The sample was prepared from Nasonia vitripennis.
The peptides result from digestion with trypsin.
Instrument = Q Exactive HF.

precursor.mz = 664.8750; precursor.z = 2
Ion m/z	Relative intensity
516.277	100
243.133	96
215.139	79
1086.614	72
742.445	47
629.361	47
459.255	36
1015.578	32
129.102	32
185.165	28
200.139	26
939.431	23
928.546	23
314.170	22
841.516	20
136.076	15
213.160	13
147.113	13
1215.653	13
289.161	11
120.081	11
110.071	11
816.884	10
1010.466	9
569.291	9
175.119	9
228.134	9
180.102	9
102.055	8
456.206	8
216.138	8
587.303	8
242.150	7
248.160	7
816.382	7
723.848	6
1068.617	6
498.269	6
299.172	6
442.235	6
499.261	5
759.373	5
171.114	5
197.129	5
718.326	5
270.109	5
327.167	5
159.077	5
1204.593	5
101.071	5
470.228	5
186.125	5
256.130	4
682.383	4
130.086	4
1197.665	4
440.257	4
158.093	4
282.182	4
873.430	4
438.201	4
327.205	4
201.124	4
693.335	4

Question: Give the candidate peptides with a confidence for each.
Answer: IEASSVLLGPNTK, 99%

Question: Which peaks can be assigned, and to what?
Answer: 147.113 = y1, 248.160 = y2, 459.255 = y4, 516.277 = y5, 629.361 = y6, 742.445 = y7, 841.516 = y8, 928.546 = y9, 1015.578 = y10, 1086.614 = y11, 1215.653 = y12, 243.133 = b2, 314.170 = b3, 587.303 = b6, 129.102 = y1-18, 130.086 = y1-17, 498.269 = y5-18, 470.228 = b5-18, 569.291 = b6-18, 682.383 = b7-18, 215.139 = a2, 159.077 = internal-AS, 171.114 = internal-LG, 185.165 = internal-VL-28, 213.160 = internal-VL, 102.055 = imm E

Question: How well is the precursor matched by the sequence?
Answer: The error is +0.5 ppm, given a calculated m/z of 664.8746.